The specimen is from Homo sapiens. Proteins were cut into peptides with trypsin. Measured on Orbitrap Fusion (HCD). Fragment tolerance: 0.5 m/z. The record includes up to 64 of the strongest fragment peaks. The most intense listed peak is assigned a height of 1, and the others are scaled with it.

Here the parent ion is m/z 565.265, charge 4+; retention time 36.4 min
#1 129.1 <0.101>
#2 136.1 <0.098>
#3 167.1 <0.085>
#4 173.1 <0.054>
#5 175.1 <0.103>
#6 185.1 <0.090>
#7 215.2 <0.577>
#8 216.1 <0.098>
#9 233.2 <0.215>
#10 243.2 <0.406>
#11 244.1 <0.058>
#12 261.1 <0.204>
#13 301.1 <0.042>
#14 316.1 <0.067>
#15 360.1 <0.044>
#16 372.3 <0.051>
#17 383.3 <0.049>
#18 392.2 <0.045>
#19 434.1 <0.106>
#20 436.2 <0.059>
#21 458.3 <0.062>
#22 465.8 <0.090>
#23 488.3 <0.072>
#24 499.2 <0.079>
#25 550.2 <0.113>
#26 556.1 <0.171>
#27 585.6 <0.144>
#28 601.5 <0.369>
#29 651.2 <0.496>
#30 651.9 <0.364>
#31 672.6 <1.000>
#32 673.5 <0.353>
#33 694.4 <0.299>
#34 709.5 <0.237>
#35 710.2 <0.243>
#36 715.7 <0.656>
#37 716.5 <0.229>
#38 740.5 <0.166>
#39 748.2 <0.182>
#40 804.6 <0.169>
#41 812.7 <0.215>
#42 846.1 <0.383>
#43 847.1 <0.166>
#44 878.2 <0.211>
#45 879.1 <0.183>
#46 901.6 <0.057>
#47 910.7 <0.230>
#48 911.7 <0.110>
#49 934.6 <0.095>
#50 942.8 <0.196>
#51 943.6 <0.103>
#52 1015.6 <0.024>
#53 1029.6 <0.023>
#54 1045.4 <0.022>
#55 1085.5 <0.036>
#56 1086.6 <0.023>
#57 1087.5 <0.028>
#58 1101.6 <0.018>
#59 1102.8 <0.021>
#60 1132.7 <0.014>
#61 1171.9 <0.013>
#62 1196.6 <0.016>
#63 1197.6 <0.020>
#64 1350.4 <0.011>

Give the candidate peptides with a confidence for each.
YGALVFM[Oxidation]DECHATGFLGPTGR
Assignment confidence: 0.95

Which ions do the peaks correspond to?
Y immonium 136.1
y3++ 167.1
y1 175.1
y2-NH3 215.2
y3-NH3 316.1
y16+++ 585.6
b6 651.2
y8 or y15++ 804.6
y16++ 878.2

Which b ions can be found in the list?
b6.

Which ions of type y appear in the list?
y1, y3 and y16.